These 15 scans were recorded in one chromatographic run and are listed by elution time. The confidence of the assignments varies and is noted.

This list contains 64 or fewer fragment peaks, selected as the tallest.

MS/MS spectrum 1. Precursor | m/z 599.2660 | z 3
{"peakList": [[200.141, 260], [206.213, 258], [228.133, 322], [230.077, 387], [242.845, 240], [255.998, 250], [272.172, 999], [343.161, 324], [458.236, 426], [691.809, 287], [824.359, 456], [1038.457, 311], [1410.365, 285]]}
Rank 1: LNDAENTDVDNHGEPR
Reliability: probable
Could also be: nothing close
Modified residues: none; Calculated monoisotopic mass: 1794.7769 Da; Mass error: -0.4 ppm; Observed mass: 1794.776 Da
Assigned peaks: y2 (272.172) | y7 (824.359) | y4 (458.236) | internal ND (230.077) | b3 (343.161) | b2 (228.133) | y9 (1038.457) | y12^2+ (691.809) | a2 (200.141)

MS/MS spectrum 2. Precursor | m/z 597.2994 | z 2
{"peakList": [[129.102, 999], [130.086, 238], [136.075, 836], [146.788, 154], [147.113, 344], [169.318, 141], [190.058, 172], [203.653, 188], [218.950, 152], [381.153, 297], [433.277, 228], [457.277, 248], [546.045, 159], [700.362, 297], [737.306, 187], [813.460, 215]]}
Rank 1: ENHINEPNVK
Reliability: probable
Could also be: nothing close
Modified residues: none; Calculated monoisotopic mass: 1192.5836 Da; Mass error: +0.5 ppm; Observed mass: 1192.584 Da
Assigned peaks: y1-H2O (129.102) | y1 (147.113) | b3 (381.153) | y6 (700.362) | y4 (457.277) | y1-NH3 (130.086)

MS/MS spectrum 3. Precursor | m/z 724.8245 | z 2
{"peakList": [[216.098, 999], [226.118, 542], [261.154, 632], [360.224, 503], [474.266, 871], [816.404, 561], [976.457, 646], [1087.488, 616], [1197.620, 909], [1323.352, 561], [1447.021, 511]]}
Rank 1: TNEQC[+57.0215]DNINVNK
Reliability: probable
Could also be: nothing close
Modified residues: carbamidomethylation on C5; Calculated monoisotopic mass: 1447.6362 Da; Mass error: -1.2 ppm; Observed mass: 1447.634 Da
Assigned peaks: b2 (216.098) | y4 (474.266) | y8 (976.457) | y2 (261.154) | y9-NH3 (1087.488) | y3 (360.224)

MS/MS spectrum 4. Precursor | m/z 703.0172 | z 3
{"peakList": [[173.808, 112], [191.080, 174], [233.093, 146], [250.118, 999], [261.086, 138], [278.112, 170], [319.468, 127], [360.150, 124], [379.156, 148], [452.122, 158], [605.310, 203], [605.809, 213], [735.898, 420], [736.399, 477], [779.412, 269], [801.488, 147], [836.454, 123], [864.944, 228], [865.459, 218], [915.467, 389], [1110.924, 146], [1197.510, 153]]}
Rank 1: NYTGNSPSENNKKVNEALK
Reliability: probable
Could also be: nothing close
Modified residues: none; Calculated monoisotopic mass: 2106.0342 Da; Mass error: -2.1 ppm; Observed mass: 2106.030 Da
Assigned peaks: a2 (250.118) | y13^2+ isotope (736.399) | y13^2+ (735.898) | y17^2+ (915.467) | y14^2+ (779.412) | y16^2+ (864.944) | b2 (278.112) | b3 (379.156) | y7 (801.488) | b2-NH3 (261.086) | internal TGNS (360.150)

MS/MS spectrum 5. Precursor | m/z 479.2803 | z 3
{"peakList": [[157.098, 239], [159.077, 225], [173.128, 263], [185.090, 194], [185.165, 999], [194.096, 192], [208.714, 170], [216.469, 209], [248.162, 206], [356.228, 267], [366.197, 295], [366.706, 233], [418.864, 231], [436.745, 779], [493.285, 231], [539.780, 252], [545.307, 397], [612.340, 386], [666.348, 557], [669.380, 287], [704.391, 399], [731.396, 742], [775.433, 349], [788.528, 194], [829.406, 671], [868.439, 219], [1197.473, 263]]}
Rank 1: VLKQVHPETGVTK
Reliability: probable
Could also be: nothing close
Modified residues: none; Calculated monoisotopic mass: 1434.8195 Da; Mass error: -0.3 ppm; Observed mass: 1434.819 Da
Assigned peaks: a2 (185.165) | y7 (731.396) | b10^2+ (545.307) | y11^2+ (612.340) | y7^2+ (366.197) | internal KQV (356.228) | y10-NH3^2+ (539.780) | internal KQVH (493.285) | y8 (868.439) | y2 (248.162)

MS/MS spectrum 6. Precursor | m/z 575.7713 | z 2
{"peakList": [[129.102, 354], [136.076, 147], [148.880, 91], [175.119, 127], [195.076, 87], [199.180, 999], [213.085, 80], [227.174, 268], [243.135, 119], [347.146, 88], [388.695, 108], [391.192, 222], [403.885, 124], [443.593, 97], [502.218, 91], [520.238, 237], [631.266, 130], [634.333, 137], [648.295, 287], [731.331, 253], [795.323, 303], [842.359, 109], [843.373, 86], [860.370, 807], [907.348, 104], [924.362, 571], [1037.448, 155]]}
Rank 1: LLEM[+15.9949]QESER
Reliability: secure
Could also be: nothing close
Modified residues: oxidation on M4; Calculated monoisotopic mass: 1149.5336 Da; Mass error: -4.8 ppm; Observed mass: 1149.528 Da
Assigned peaks: a2 (199.180) | y7-CH4SO (860.370) | y7 (924.362) | y6 (795.323) | y5 (648.295) | b2 (227.174) | y6-CH4SO (731.331) | y4 (520.238) | y3 (391.192) | y8 (1037.448) | y5-NH3 (631.266) | y1 (175.119) | internal LE (243.135) | y7-NH3 (907.348) | y4-H2O (502.218)

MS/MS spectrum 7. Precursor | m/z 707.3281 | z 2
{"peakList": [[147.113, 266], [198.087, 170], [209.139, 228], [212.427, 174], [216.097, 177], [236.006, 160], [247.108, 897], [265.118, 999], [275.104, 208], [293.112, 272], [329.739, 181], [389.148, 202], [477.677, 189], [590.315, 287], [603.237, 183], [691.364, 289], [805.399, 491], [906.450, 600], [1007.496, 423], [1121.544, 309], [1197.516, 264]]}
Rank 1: EYNTTNTSDQLK
Reliability: secure
Could also be: nothing close
Modified residues: none; Calculated monoisotopic mass: 1412.6420 Da; Mass error: -0.2 ppm; Observed mass: 1412.642 Da
Assigned peaks: a2 (265.118) | y8 (906.450) | y7 (805.399) | y9 (1007.496) | y10 (1121.544) | y6 (691.364) | y5 (590.315) | b2 (293.112) | y1 (147.113) | b2-H2O (275.104) | b3-H2O (389.148) | internal NT (216.097) | internal NT-H2O (198.087)

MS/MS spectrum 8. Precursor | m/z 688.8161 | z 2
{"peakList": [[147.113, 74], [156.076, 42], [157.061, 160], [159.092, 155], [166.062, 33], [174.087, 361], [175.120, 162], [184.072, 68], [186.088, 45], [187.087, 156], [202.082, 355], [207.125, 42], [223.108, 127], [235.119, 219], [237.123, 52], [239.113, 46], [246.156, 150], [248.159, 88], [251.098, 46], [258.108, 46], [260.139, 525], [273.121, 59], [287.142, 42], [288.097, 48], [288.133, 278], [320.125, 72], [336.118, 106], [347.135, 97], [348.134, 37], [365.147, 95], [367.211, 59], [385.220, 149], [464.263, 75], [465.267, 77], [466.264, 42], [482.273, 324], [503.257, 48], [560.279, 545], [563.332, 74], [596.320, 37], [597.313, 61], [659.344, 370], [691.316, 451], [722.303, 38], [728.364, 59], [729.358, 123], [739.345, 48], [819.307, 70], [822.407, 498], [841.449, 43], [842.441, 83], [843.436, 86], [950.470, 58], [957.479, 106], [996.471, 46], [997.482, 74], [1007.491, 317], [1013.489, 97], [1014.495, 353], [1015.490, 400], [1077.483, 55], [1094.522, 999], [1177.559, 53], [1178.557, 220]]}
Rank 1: NSYGDLMNPHTK
Reliability: secure
Could also be: nothing close
Modified residues: none; Calculated monoisotopic mass: 1375.6190 Da; Mass error: -1.0 ppm; Observed mass: 1375.618 Da
Assigned peaks: a2 (174.087) | b2 (202.082) | y4 (482.273) | y3 (385.220) | b3-H2O (347.135) | b3 (365.147) | y2 (248.159) | y4-H2O (464.263) | y1 (147.113) | b2-H2O (184.072) | y3-H2O (367.211) | y5 (596.320)

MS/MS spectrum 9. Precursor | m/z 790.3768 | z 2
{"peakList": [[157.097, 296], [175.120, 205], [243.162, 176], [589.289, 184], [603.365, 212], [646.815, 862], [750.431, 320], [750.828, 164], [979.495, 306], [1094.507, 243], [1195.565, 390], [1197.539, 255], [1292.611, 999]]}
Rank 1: GVMPSENDFSNVRK
Reliability: probable
Could also be: nothing close
Modified residues: none; Calculated monoisotopic mass: 1578.7460 Da; Mass error: -4.4 ppm; Observed mass: 1578.739 Da
Assigned peaks: y11 (1292.611) | y11^2+ (646.815) | y10 (1195.565) | y6 (750.431) | y8 (979.495) | b2 (157.097) | y5 (603.365) | y10-H2O^2+ (589.289)

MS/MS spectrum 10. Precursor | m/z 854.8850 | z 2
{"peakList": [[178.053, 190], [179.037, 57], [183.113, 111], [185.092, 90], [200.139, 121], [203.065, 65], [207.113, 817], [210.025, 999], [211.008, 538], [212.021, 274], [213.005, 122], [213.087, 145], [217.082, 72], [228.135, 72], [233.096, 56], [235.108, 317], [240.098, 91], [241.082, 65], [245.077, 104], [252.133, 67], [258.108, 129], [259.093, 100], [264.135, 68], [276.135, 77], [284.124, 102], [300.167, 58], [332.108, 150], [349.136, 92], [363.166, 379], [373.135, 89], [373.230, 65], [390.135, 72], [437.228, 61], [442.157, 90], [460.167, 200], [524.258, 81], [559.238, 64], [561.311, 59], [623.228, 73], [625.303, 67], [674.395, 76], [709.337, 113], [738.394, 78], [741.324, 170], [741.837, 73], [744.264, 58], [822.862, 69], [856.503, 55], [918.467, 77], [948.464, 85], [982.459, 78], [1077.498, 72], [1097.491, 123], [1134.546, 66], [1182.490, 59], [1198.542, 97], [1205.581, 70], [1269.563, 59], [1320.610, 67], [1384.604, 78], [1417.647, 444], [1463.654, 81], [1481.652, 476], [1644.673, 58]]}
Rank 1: EMEELEEAEGTSNLK
Reliability: uncertain
Could also be: nothing close
Observed mass: 1707.755 Da
Assigned peaks: y9 (948.464) | b3 (390.135) | y10 (1077.498) | a2 (233.096)

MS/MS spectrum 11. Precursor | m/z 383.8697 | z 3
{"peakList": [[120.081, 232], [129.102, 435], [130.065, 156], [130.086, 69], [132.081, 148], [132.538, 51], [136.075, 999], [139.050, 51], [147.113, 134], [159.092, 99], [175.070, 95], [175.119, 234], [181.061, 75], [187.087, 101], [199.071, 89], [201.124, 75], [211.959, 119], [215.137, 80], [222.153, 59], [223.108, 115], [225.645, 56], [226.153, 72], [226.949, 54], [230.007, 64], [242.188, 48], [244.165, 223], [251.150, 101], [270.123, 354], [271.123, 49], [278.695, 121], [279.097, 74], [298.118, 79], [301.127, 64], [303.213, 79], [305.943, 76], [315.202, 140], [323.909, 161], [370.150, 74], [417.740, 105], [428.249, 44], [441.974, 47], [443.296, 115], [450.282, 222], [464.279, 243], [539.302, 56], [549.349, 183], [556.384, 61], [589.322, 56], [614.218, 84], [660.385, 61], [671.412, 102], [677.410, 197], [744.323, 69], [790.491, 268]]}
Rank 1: EWYDLKAPK
Reliability: secure
Could also be: nothing close
Modified residues: none; Calculated monoisotopic mass: 1148.5866 Da; Mass error: +0.6 ppm; Observed mass: 1148.587 Da
Assigned peaks: immonium Y (136.075) | y1-H2O (129.102) | y2 (244.165) | y3 (315.202) | y1 (147.113) | y5^2+ (278.695) | y4 (443.296) | y7^2+ (417.740) | y6 (671.412) | immonium W (159.092) | b2-H2O (298.118) | y2-H2O (226.153) | y1-NH3 (130.086) | y5 (556.384) | y4^2+ (222.153) | internal DLKA (428.249)
Likely co-fragmented peptide: LEDSYHLQVFKR/4 at m/z 384.46, with y1 (175.119) | y2 (303.213) | y3 (450.282) | y4 (549.349) | y5 (677.410) | y6 (790.491)

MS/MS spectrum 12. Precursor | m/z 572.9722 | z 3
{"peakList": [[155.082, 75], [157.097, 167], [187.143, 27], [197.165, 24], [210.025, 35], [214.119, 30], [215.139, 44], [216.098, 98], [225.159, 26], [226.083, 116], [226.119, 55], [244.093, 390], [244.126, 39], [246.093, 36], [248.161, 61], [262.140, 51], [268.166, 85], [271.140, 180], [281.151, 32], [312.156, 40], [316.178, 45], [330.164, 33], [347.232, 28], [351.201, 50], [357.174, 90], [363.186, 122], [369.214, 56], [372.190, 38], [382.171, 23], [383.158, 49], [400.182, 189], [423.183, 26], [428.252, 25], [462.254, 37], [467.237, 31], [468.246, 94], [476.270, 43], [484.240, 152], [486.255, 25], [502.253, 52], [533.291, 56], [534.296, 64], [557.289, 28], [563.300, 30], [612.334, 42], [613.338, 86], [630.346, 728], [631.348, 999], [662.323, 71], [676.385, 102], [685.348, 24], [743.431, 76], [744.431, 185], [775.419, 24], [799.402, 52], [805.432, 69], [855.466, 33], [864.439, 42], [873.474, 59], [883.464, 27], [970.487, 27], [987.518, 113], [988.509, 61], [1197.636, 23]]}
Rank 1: DKLAEQNLETLDVTK
Reliability: probable
Could also be: nothing close
Modified residues: none; Calculated monoisotopic mass: 1715.8941 Da; Mass error: +0.4 ppm; Observed mass: 1715.895 Da
Assigned peaks: y6 (676.385) | y7 (805.432) | y2 (248.161) | b2-H2O (226.119) | b7 (799.402) | b2 (244.126) | y4 (462.254) | y3 (347.232) | b5 (557.289) | b4 (428.252) | b6 (685.348)
Likely co-fragmented peptide: GVNEIPGLTDK/2 at m/z 571.81, with b2 (157.097) | y2 (262.140) | b3 (271.140) | y3 (363.186) | b4 (400.182) | y4 (476.270) | y5 (533.291) | y6 (630.346) | y7 (743.431)

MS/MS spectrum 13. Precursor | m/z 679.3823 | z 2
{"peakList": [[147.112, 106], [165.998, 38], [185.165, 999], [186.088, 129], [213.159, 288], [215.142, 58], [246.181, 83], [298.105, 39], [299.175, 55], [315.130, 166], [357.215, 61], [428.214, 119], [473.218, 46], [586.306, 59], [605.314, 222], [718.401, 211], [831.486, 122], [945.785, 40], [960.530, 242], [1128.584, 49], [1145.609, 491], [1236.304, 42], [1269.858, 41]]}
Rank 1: VIGQEIITEEVK
Reliability: secure
Could also be: nothing close
Modified residues: none; Calculated monoisotopic mass: 1356.7500 Da; Mass error: +0.0 ppm; Observed mass: 1356.750 Da
Assigned peaks: a2 (185.165) | y10 (1145.609) | b2 (213.159) | y8 (960.530) | y5 (605.314) | y6 (718.401) | internal GQE (315.130) | internal GQ (186.088) | y7 (831.486) | internal IGQE (428.214) | y1 (147.112) | y2 (246.181) | y3-H2O (357.215) | internal IT (215.142) | internal IGQ (299.175) | y10-NH3 (1128.584)

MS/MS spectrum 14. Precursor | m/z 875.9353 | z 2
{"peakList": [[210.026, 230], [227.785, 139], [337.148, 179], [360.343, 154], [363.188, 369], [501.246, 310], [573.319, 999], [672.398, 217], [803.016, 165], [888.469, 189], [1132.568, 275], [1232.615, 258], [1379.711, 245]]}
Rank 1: ENKFTGWTDVPLSEK
Reliability: probable
Could also be: nothing close
Modified residues: none; Calculated monoisotopic mass: 1749.8574 Da; Mass error: -0.8 ppm; Observed mass: 1749.856 Da
Assigned peaks: y5 (573.319) | y3 (363.188) | b4-H2O (501.246) | y11 (1232.615) | y12 (1379.711) | y6 (672.398) | y8 (888.469)

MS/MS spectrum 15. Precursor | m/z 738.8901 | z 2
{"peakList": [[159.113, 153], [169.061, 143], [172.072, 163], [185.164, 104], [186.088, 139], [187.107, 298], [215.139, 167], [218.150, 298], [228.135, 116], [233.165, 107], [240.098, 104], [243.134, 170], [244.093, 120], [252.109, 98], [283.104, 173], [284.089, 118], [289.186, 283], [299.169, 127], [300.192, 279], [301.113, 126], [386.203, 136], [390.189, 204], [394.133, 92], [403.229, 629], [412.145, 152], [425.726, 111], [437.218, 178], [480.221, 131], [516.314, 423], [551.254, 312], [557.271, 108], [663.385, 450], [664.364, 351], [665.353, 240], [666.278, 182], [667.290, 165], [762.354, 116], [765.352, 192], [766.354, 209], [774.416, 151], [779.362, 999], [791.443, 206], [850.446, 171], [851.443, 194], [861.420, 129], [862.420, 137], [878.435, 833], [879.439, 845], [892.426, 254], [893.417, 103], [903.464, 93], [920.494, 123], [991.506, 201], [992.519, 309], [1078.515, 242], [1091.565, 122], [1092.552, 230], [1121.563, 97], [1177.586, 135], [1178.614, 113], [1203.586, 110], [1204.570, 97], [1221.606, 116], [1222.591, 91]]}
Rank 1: SVLVSVLSAC[+57.0215]GQEK
Reliability: probable
Could also be: nothing close
Modified residues: carbamidomethylation on C10; Calculated monoisotopic mass: 1475.7654 Da; Mass error: +0.2 ppm; Observed mass: 1475.766 Da
Assigned peaks: b2 (187.107) | b3 (300.192) | y8 (892.426) | y10 (1078.515) | y9 (991.506) | a2 (159.113) | y3-H2O (386.203) | y11 (1177.586)
Likely co-fragmented peptide: LGEHNIDVLEGNEQFINAAK/3 at m/z 737.71, with y2 (218.150) | y3 (289.186) | y4 (403.229) | b4 (437.218) | y5 (516.314) | b5 (551.254) | y6 (663.385) | y7 (791.443) | b8 (878.435)

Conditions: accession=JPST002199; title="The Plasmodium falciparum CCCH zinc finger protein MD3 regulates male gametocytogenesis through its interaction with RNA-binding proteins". Conditions of this sample: organism: Plasmodium falciparum. Protease: trypsin. Dissociation method: HCD.